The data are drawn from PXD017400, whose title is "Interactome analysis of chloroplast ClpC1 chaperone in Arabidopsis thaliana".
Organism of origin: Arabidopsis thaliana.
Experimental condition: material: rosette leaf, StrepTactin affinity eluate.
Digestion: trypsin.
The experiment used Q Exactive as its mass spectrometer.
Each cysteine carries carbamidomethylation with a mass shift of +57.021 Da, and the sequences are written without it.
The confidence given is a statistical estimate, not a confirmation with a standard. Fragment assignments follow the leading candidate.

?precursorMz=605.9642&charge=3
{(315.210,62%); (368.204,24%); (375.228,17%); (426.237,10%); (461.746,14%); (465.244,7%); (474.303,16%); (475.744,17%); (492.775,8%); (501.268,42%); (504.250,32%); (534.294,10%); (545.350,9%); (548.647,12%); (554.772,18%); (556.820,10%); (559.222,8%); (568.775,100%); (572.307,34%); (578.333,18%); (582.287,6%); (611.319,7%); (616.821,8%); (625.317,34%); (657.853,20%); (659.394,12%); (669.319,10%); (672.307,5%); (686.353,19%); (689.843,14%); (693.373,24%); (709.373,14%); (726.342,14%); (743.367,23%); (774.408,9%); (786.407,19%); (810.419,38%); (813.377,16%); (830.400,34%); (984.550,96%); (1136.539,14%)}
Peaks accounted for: 375.228 [y3+], 474.303 [y4+], 545.350 [y5+], 659.394 [y6+], 774.408 [y7+], 984.550 [y9+], 492.775 [y9++], 556.820 [y10++], 657.853 [y12++], 693.373 [y13++], 786.407 [y15++]
Assignment: EDGEASDKPLDNAVLSR
Confidence in the match: very high
Other possibilities: none found
Monoisotopic mass: 1814.8646 Da
Matched intensity: 27%
Backbone bonds with an ion: 10 of 16
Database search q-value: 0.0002
Observed mass: 1814.871 Da